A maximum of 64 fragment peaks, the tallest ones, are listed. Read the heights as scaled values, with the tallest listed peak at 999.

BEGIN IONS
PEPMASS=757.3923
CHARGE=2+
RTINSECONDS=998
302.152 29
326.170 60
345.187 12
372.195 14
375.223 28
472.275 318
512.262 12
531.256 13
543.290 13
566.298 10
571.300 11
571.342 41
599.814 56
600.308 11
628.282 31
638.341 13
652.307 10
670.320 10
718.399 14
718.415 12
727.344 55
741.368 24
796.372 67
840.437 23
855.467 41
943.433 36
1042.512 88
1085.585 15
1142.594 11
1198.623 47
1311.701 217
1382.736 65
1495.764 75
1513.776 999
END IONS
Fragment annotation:
- 375.223: y3
- 472.275: y4
- 571.342: y5
- 718.415: y6
- 855.467: y7
- 571.300: y11^2+
- 1198.623: y12
- 599.814: y12^2+
- 1311.701: y13
- 1382.736: y14
- 531.256: b6
- 796.372: b9
- 943.433: b10
- 1042.512: b11
- 1513.776: precursor
- 326.170: int(PLD)
Proposed sequence: MALGGTGAHFVPLDK
Confidence in the match: 0.99
Mods: none
Calculated mass: 1512.7759 Da
Precursor error: -3.9 ppm
Intensity explained: 85%
From protein: L-serine dehydratase (Amuc_1268, B2URK8)
Order not shown by the fragments: G5-T6, G7-A8, L13-K15

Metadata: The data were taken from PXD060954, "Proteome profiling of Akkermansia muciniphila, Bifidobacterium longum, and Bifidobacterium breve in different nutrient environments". The sample was sourced from Akkermansia muciniphila ATCC BAA-835. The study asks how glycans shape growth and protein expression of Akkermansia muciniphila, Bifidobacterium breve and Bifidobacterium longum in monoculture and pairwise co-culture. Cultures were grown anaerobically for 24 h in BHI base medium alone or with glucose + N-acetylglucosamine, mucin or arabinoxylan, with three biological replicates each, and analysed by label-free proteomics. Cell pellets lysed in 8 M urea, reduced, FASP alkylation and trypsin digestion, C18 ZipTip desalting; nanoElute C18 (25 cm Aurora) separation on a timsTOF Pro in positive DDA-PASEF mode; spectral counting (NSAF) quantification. Conditions of this sample: strain: ATCC BAA-835; treatment: monoculture; medium: BHI base medium; material: cell pellet; time: 24 h. Protease: trypsin. The instrument used was timsTOF Pro.